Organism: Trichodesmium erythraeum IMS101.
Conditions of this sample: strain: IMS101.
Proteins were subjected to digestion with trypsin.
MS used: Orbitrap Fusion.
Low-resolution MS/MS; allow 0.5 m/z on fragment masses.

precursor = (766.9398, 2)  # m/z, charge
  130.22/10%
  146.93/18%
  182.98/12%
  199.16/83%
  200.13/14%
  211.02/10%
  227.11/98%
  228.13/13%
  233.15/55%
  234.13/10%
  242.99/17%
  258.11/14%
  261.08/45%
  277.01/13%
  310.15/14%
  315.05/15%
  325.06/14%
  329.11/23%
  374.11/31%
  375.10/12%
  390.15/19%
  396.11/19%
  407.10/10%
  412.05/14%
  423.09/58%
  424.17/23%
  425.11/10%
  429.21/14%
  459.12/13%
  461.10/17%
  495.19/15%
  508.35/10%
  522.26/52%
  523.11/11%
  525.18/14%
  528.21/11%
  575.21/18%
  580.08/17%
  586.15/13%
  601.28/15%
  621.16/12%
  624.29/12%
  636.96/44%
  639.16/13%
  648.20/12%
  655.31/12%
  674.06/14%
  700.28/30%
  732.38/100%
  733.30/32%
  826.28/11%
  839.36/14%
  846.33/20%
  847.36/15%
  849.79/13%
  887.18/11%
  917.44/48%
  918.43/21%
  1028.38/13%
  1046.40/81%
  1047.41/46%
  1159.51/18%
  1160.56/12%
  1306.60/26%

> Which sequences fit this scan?
ILFIEANPIVFEK
Confidence in the match: confident

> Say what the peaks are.
146.93  y1
199.16  a2
227.11  b2
258.11  y2-H2O
374.11  b3
423.09  y3
424.17  y3 isotope
459.12  y8^2 or a4
522.26  y4
523.11  y4 isotope
732.38  y6
733.30  y6 isotope
846.33  y7
917.44  y8
918.43  y8 isotope
1046.40  y9
1047.41  y9 isotope
1159.51  y10
1160.56  y10 isotope
1306.60  y11

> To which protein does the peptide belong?
Methyltransferase FkbM family (Tery_2946, Q110G4), residues 41 to 53.

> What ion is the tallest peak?
Peak at m/z 732.38, assigned y6: the last 6 residues (PIVFEK), charge 1+.

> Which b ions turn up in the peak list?
b2 and b3.

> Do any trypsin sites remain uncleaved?
The peptide contains none.